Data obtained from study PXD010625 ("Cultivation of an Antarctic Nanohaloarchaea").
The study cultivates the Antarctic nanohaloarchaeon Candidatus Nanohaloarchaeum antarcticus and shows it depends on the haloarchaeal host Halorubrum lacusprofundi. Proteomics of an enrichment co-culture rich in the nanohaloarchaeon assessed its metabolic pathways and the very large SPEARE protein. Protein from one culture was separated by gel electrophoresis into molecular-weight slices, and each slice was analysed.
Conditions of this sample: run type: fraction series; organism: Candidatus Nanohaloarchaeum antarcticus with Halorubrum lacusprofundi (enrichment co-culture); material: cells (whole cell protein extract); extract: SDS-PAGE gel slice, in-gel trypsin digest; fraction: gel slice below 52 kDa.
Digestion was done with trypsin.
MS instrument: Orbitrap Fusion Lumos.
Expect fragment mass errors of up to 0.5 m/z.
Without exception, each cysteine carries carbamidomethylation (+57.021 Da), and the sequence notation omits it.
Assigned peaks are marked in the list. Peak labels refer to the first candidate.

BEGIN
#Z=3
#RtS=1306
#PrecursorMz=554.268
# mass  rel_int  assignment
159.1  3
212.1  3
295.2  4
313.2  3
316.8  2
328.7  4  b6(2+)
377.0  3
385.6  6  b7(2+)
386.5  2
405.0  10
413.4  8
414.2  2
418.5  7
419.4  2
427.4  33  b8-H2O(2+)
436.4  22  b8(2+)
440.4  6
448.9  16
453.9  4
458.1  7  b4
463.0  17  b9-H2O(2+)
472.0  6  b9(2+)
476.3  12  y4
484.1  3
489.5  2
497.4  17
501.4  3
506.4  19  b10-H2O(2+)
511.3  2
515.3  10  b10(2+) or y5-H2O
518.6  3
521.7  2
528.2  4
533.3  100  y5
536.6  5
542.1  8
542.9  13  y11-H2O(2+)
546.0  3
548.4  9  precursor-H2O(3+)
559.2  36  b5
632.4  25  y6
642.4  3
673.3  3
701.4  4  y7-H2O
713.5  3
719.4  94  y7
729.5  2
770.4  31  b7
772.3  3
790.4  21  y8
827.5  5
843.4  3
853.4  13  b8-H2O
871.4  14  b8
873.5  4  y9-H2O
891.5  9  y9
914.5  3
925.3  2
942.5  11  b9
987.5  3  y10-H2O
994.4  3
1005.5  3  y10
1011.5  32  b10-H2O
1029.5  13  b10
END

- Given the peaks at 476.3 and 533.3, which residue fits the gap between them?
  Spacing 57.0 -> glycine (G), residue mass 57.0.

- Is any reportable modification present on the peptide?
  Modifications to report: none.

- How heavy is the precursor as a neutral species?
  Neutral mass: 1659.782 Da; formula: (m/z − 1.00728) × 3.

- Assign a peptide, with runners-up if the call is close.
  ARDDTPNTASVGATER
Certainty: secure, 98%

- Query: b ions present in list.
  b4, b5, b6, b7, b8, b9 and b10.

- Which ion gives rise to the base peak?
  The identity of the m/z 533.3 peak is y5: the last 5 residues (GATER), charge 1+.

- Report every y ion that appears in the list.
  y4, y5, y6, y7, y8, y9 and y10.